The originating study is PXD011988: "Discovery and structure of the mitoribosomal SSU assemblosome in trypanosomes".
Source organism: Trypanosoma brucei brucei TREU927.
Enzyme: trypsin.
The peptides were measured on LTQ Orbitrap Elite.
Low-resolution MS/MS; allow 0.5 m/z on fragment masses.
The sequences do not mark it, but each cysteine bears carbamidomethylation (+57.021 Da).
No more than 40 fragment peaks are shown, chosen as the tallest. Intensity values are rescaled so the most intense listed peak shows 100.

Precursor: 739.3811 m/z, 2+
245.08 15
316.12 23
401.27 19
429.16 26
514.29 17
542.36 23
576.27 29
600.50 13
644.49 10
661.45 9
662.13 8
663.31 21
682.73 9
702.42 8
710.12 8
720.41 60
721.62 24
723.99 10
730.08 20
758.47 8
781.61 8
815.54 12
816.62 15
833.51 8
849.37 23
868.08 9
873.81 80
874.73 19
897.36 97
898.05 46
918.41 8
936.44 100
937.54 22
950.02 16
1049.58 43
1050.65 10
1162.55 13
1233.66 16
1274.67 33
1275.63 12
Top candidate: IMALISEGSGSDIGK
Est. probability: 99%
PTMs: none
Formula: C62H108N16O23S
Calculated mass: 1476.7494 Da
Backbone bonds with an ion: 10 of 14
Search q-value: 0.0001
Taxon: Trypanosoma brucei
Measured neutral mass: 1476.748 Da
Order taken from the database: G10-I13, G14-K15
Peak identities: 576.27: y6; 663.31: y7; 720.41: y8; 849.37: y9; 936.44: y10; 1049.58: y11; 1162.55: y12; 1233.66: y13; 682.73: y14++; 245.08: b2; 316.12: b3; 429.16: b4; 542.36: b5; 758.47: b7; 815.54: b8; 1274.67: b13; 702.42: y8-H2O; 918.41: y10-H2O; 401.27: a4; 514.29: a5; 937.54: y10 iso1; 1050.65: y11 iso1; 1275.63: b13 iso1